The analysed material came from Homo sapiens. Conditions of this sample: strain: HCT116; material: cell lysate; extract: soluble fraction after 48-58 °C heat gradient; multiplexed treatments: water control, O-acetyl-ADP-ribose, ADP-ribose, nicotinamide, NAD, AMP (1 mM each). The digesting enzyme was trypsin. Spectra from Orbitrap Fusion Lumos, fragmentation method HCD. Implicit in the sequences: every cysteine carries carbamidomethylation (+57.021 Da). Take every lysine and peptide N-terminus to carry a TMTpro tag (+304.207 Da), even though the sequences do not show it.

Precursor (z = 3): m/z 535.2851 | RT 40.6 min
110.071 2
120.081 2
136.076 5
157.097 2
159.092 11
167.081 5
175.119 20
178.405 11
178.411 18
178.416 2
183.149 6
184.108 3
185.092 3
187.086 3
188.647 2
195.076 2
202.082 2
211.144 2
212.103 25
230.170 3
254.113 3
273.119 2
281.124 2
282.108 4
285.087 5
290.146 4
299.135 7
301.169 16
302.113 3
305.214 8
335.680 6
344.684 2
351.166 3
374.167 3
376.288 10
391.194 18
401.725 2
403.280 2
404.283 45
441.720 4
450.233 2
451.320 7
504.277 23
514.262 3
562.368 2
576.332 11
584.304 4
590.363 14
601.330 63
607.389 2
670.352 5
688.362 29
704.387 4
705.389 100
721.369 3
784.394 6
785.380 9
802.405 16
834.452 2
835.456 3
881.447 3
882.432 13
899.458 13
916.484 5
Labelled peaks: 157.10 is internal-SP-CO, 159.09 is W immonium, 167.08 is internal-SP-H2O, 175.12 is y1, 183.15 is internal-PL-CO, 184.11 is internal-PN-CO, 185.09 is internal-SP, 202.08 is internal-NS, 211.14 is internal-PL, 212.10 is internal-PN, 273.12 is y2-NH3, 281.12 is internal-PNS-H2O, 290.15 is y2, 299.14 is internal-PNS, 301.17 is y5^2, 302.11 is internal-WD, 305.21 is intact tag, 335.68 is y6-H2O^2, 344.68 is y6^2, 374.17 is y3-NH3, 376.29 is a1, 391.19 is y3, 404.28 is b1, 441.72 is y8-NH3^2, 450.23 is y8^2, 504.28 is y4, 562.37 is a2, 584.30 is y5-NH3, 590.36 is b2, 601.33 is y5, 670.35 is y6-H2O, 688.36 is y6, 705.39 is b3, 784.39 is y7-H2O, 785.38 is y7-NH3, 802.41 is y7, 881.45 is y8-H2O, 882.43 is y8-NH3, 899.46 is y8, 916.48 is b5
ID: VWDPNSPLTDR
Assignment confidence: 0.99
PTMs: only the fixed ones
Precursor error: +0.5 ppm
Explained intensity: 83%
Backbone bonds with an ion: 10 of 10
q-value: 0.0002
Source protein: Metastasis-associated protein MTA3 (MTA3, Q9BTC8)
Position in protein: 181-191